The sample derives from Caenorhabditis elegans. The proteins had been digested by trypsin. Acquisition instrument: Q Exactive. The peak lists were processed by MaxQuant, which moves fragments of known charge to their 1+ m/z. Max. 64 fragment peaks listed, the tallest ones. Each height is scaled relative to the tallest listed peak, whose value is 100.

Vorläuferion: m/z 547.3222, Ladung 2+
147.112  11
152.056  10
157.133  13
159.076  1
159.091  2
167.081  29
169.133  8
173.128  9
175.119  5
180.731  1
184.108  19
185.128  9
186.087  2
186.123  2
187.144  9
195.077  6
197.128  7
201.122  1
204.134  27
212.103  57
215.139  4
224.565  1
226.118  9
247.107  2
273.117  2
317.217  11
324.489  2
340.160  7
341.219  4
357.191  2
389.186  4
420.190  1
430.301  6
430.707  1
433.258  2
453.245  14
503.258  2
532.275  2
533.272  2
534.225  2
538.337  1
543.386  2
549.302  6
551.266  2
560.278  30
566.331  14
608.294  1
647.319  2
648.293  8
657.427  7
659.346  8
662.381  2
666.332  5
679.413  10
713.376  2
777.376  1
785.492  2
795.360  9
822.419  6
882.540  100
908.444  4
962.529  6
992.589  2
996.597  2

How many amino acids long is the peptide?
Number of residues: 10.

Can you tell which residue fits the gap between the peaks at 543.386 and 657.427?
The gap is 114.041, which matches asparagine (N), residue mass 114.043.

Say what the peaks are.
147.112 -> y1+ +K | 204.134 -> y2+ +G | 317.217 -> y3+ +I | 430.301 -> y4+ +L | 543.386 -> y5+ +L | 657.427 -> y6+ +N | 785.492 -> y7+ +Q | 882.540 -> y8+ +P | 212.103 -> b2+ +PN | 186.123 -> y2-H2O+ | 433.258 -> y8-NH3++ | 195.077 -> b2-NH3+ | 420.190 -> b4-NH3+ | 534.225 -> b5-NH3+ | 647.319 -> b6-NH3+ | 184.108 -> a2+ | 226.118 -> internal PQ | 340.160 -> internal NPQ | 341.219 -> internal NLL | 453.245 -> internal PQNL | 566.331 -> internal PQNLL | 679.413 -> internal PQNLLI

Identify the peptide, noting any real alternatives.
PNPQNLLIGK [99%]

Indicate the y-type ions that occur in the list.
y1, y2, y3, y4, y5, y6, y7 and y8.

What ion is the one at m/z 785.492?
That's y7+ at m/z 785.492, in other words the last 7 residues (QNLLIGK), charge 1+.